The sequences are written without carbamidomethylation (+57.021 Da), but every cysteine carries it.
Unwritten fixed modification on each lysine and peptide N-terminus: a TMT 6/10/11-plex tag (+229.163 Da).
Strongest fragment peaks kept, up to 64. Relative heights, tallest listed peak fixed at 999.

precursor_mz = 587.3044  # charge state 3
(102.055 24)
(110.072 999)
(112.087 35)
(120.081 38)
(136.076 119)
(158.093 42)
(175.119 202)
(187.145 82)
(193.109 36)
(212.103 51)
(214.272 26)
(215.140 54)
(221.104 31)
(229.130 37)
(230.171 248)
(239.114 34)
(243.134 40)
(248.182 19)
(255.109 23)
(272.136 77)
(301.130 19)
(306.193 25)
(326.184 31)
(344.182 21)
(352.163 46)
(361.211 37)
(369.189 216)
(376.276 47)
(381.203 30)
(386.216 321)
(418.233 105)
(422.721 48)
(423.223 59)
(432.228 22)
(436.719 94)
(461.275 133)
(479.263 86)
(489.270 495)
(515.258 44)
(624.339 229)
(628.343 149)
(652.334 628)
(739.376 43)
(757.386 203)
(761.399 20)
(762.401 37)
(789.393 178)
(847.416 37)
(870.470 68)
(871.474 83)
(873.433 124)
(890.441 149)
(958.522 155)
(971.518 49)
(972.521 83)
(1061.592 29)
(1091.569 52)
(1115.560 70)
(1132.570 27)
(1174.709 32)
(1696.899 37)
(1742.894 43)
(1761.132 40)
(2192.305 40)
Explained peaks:
- y1, 175.119
- y3, 386.216
- y4, 515.258
- y5, 628.343
- y6, 757.386
- y7, 870.470
- y8, 971.518
- b1, 361.211
- b2, 418.233
- b3, 489.270
- b4, 652.334
- b5, 789.393
- b6, 890.441
- b8, 1132.570
- y1-NH3, 158.093
- y2-NH3, 272.136
- y3-NH3, 369.189
- y6-H2O, 739.376
- b6-H2O^2, 436.719
- a3, 461.275
- a4, 624.339
- a5, 761.399
- int TI-CO, 187.145
- int PN, 212.103
- int TI, 215.140
- int HT-H2O, 221.104
- int HT, 239.114
- int IE, 243.134
- int YH, 301.130
- int TIE, 344.182
- imm. E, 102.055
- imm. H, 110.072
- imm. R-NH3, 112.087
- imm. Y, 136.076
- intact tag, 230.171
Shortlist:
* MGAYHTIELEPNR, high, 99%
Modifications: only the fixed ones
Calculated monoisotopic mass: 1758.8926 Da
Bonds covered: 11 of 12
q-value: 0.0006
Organism: Homo sapiens
Measured neutral mass: 1758.891 Da
Residues whose order the peaks leave open: P11-N12

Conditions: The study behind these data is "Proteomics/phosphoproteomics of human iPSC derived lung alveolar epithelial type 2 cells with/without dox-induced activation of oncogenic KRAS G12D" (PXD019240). The analysed material came from Homo sapiens. Sample details: strain: iPSC line with NKX2-1 GFP and SFTPC tdTomato reporters; material: iPSC-derived alveolar epithelial type 2 cells; genotype: doxycycline-inducible KRAS G12D in AAVS1; extract: whole proteome; tmt mix: doxycycline vs vehicle. Proteins were subjected to digestion with trypsin. The peptides were measured on Q Exactive HF-X. The peak lists were processed by MaxQuant, which moves fragments of known charge to their 1+ m/z.